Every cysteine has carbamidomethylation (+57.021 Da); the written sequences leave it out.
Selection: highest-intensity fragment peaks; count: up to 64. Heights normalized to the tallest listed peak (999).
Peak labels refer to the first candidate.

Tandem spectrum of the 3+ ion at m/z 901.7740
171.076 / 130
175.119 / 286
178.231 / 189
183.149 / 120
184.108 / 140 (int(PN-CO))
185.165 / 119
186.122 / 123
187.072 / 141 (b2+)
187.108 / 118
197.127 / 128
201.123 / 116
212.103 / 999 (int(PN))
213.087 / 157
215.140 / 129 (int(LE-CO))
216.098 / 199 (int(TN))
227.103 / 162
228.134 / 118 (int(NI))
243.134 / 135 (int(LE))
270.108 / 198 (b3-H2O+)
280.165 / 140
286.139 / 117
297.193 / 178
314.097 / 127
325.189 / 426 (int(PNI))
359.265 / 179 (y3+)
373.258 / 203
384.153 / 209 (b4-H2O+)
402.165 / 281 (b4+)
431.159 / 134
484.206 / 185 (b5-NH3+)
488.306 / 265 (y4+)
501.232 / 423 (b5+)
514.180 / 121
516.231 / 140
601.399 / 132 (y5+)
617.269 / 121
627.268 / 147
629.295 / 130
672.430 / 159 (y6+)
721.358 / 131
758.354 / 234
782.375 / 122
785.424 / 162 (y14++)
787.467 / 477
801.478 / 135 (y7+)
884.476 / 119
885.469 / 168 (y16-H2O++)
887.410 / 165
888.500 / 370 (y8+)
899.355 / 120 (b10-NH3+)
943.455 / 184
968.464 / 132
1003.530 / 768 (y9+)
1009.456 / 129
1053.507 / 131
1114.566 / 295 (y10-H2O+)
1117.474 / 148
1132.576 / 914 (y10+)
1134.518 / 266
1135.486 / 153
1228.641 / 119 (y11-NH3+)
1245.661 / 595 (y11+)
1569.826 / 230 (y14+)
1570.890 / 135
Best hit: DATNVGDEGGFAPNILEN[Deamidated]SEALELVK
Probability correct: 0.99
PTMs: deamidation on N18; Theoretical neutral mass: 2702.2923 Da; Share of listed intensity explained: 59%; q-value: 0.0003; Protein match: Gamma-enolase (Eno2, P17183); Residues: 203-228; Taxon: Mus musculus

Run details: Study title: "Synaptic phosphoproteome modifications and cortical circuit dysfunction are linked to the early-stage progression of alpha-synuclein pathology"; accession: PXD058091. Organism: Mus musculus. Sample conditions: strain: C57; material: sensorimotor cortex homogenate; treatment: alpha-synuclein preformed fibrils; time: 3 months post-injection; extract: phosphopeptide enrichment (PolyMAC). The sample was digested using trypsin. Spectra were recorded on Orbitrap Fusion Lumos using HCD fragmentation.